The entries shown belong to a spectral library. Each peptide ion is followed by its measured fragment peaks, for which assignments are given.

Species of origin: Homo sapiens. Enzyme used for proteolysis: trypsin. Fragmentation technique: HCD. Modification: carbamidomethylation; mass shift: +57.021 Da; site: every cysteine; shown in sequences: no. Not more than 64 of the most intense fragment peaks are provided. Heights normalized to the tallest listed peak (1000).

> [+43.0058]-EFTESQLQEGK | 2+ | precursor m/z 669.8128
101.07 / 103 "Q immonium", 102.06 / 375 "E immonium", 110.07 / 113, 120.08 / 671 "F immonium", 129.10 / 368 "y1-H2O", 130.09 / 75 "y1-NH3",
136.08 / 188, 145.06 / 371 "a1", 147.11 / 190 "y1", 167.06 / 80, 173.06 / 1000 "b1", 175.12 / 43,
176.11 / 58, 186.09 / 34, 186.12 / 62 "y2-H2O", 203.10 / 64 "internal TE-CO", 204.13 / 303 "y2", 213.09 / 101 "internal TE-H2O",
216.10 / 134 "internal SQ", 221.13 / 144 "internal FT-CO", 225.04 / 53, 231.10 / 54 "internal TE", 231.12 / 136, 240.10 / 61 "internal QE-H2O",
242.15 / 77 "internal QL", 249.12 / 167 "internal FT", 258.11 / 59 "internal QE", 259.11 / 69, 274.12 / 22, 277.12 / 22,
287.00 / 23, 315.13 / 24 "internal QEG", 315.17 / 214 "y3-H2O", 320.12 / 195 "b2", 327.13 / 65 "internal ESQ-H2O", 329.18 / 66 "internal SQL",
333.18 / 191 "y3", 342.14 / 44, 345.14 / 23 "internal ESQ", 356.07 / 39, 359.03 / 111, 360.03 / 144,
360.15 / 96, 361.03 / 253, 362.02 / 129, 371.19 / 46 "internal LQE", 386.13 / 24, 403.16 / 208 "b3-H2O",
421.17 / 47 "b3", 428.18 / 23, 440.21 / 24, 443.23 / 84, 444.21 / 212 "y4-NH3", 461.23 / 166 "y4",
532.20 / 61 "b4-H2O", 574.32 / 179 "y5", 586.28 / 42, 685.35 / 51 "y6-NH3", 702.37 / 51 "y6", 789.41 / 340 "y7",
841.36 / 24, 900.43 / 24, 918.45 / 172 "y8", 1019.50 / 119 "y9"
ID confidence: 99%

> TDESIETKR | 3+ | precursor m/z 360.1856
126.06 / 45, 129.07 / 155, 129.10 / 153, 134.05 / 114, 145.10 / 74, 147.11 / 38,
153.07 / 52, 158.09 / 35 "y1-NH3", 171.08 / 389, 173.06 / 41, 173.13 / 276 "internal SI-CO", 175.12 / 488 "y1",
181.06 / 123, 185.17 / 39, 189.09 / 312 "a2", 199.06 / 33, 199.07 / 193 "b2-H2O", 201.12 / 92 "internal SI",
202.64 / 105 "y3++", 215.14 / 20 "internal IE-CO", 217.08 / 609 "b2", 243.14 / 40 "internal IE", 244.09 / 40, 245.08 / 331 "internal DE",
258.15 / 91 "y4-H2O++", 267.16 / 47 "y4++", 269.67 / 33, 270.17 / 19, 278.68 / 99, 284.16 / 36,
287.01 / 68, 288.01 / 113, 289.01 / 164, 294.15 / 31, 303.22 / 151 "y2", 312.16 / 62,
314.10 / 153 "internal DES-H2O", 323.70 / 146 "y5++", 325.16 / 36, 332.11 / 143 "internal DES", 342.02 / 45, 343.17 / 67,
358.21 / 61 "y6-H2O++", 367.22 / 372 "y6++", 400.19 / 40, 404.26 / 521 "y3", 413.73 / 71, 415.15 / 34 "b4-H2O",
422.73 / 514 "y7-H2O++", 431.74 / 177 "y7++", 443.26 / 34, 449.24 / 35, 471.25 / 54, 471.74 / 41,
480.25 / 91 "y8-H2O++", 485.27 / 39, 489.25 / 387 "y8++", 499.25 / 34, 515.30 / 173 "y4-H2O", 533.31 / 1000 "y4",
604.29 / 83, 646.39 / 345 "y5", 715.41 / 53 "y6-H2O", 733.42 / 573 "y6"
ID confidence: 99%

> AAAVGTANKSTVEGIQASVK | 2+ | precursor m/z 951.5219
101.07 / 57 "Q immonium", 112.09 / 52, 126.05 / 71, 129.10 / 295 "y1-H2O", 130.09 / 74 "y1-NH3", 136.08 / 44,
138.05 / 349, 145.05 / 48, 147.11 / 66 "y1", 168.07 / 174, 175.12 / 241, 186.08 / 64,
187.14 / 63, 200.14 / 47, 204.09 / 306, 214.12 / 349 "b3", 242.15 / 49 "internal IQ", 246.18 / 74 "y2",
285.19 / 148 "a4", 286.14 / 46 "internal VEG", 298.17 / 40, 300.15 / 41 "internal EGI", 313.19 / 160 "b4", 333.21 / 196 "y3",
352.20 / 1000 "b5-H2O", 352.22 / 60, 369.22 / 179, 387.19 / 298 "internal TVEG", 399.99 / 45, 404.25 / 201 "y4",
466.23 / 71, 471.26 / 64 "b6", 486.30 / 63, 523.26 / 79, 524.28 / 71 "b7-H2O", 532.31 / 157 "y5",
541.30 / 197, 548.32 / 141, 565.35 / 92, 583.31 / 77, 650.42 / 45, 667.33 / 54,
702.41 / 56 "y7", 790.36 / 52, 795.43 / 79 "y16++", 820.43 / 46, 831.46 / 77 "y8", 844.96 / 72 "y17++",
867.42 / 51, 881.48 / 55, 907.50 / 552, 909.79 / 41, 933.51 / 180, 942.42 / 64,
942.51 / 220 "precursor-H2O++", 972.51 / 62 "b11", 1071.57 / 46 "b12", 1118.60 / 155 "y11", 1274.50 / 55, 1360.74 / 62 "y13",
1520.74 / 83, 1521.75 / 133, 1589.85 / 118 "y16", 1870.40 / 46
ID confidence: 99%

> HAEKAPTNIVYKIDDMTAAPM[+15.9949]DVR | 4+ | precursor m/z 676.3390
129.10 / 544, 136.08 / 84 "Y immonium", 171.11 / 77, 173.09 / 87 "internal TA", 173.13 / 84, 175.12 / 149 "y1",
181.10 / 94, 181.11 / 132 "a2", 185.16 / 90, 209.10 / 351 "b2", 235.14 / 122, 240.13 / 110 "internal AAP",
257.14 / 116, 274.19 / 1000 "y2", 285.13 / 104, 285.16 / 277 "y5-CH4SO++", 292.17 / 200 "internal YK", 317.15 / 501 "y5++",
338.15 / 123 "b3", 344.14 / 91 "internal IDD", 360.12 / 149 "internal PM[+15.9949]D", 368.19 / 154 "b7++", 393.70 / 83, 398.24 / 88 "internal KAPT",
402.70 / 135, 407.69 / 79, 416.70 / 171 "b8-NH3++", 425.21 / 121 "b8++", 426.23 / 125 "internal EKAP", 466.24 / 96 "b4",
467.76 / 343, 473.24 / 150 "b9-NH3++", 481.76 / 169 "b9++", 482.26 / 207, 517.29 / 82, 519.27 / 229 "b5-H2O",
522.78 / 78 "b10-NH3++", 527.95 / 95, 531.29 / 140 "b10++", 536.25 / 101 "y4", 537.28 / 248 "b5", 569.30 / 967 "y5-CH4SO",
584.64 / 147, 593.64 / 126, 612.82 / 173 "b11++", 618.66 / 78, 633.30 / 838 "y5", 640.34 / 269 "y6-CH4SO",
704.34 / 253 "y6", 711.38 / 387 "y7-CH4SO", 733.41 / 97 "b13++", 775.38 / 250 "y7", 790.93 / 110 "b14++", 812.43 / 239 "y8-CH4SO",
848.95 / 102, 849.43 / 86 "b8", 876.42 / 260 "y8", 962.52 / 118, 1007.47 / 81 "y9", 1061.58 / 174 "b10",
1065.54 / 82, 1066.54 / 198, 1213.61 / 155, 1224.65 / 117
ID confidence: 99%